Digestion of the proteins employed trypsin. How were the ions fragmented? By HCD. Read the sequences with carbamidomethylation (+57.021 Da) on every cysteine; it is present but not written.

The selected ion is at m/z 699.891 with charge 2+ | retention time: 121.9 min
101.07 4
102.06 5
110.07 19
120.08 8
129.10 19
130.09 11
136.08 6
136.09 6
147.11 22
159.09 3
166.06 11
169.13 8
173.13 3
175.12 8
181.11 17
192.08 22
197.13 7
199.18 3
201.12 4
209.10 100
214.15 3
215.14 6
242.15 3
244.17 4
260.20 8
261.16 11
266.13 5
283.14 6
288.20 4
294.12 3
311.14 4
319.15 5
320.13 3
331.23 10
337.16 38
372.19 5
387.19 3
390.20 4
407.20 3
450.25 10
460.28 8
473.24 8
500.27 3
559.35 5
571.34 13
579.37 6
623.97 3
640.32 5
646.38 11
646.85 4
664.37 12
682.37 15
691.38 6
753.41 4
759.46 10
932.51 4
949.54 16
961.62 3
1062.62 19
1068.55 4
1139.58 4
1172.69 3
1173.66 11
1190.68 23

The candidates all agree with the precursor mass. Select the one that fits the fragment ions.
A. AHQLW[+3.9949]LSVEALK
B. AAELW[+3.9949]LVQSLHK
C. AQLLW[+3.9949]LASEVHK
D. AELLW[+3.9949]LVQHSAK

Candidate A: AHQLW[+3.9949]LSVEALK. A count of matched b and y ions gives 18 for A, 2 for B, 2 for C and 2 for D.

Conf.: high
Interpreted peaks:
209.10 b2
337.16 b3
1190.68 y10
147.11 y1
1062.62 y9
110.07 imm. H
129.10 y1-H2O
181.11 a2
949.54 y8
664.37 y11^2
646.38 y6
130.09 y1-NH3
1173.66 y10-NH3
759.46 y7
450.25 b4
331.23 y3
260.20 y2
460.28 y4
691.38 p-NH3^2
319.15 b3-H2O
266.13 internal-HQ
640.32 b5
559.35 y5
102.06 imm. E
201.12 internal-LS
753.41 b6
1139.58 b10
101.07 imm. Q
932.51 y8-NH3
1068.55 b9
159.09 imm. W
242.15 internal-QL
173.13 internal-LS-CO
320.13 b3-NH3
214.15 internal-QL-CO
387.19 internal-SVEA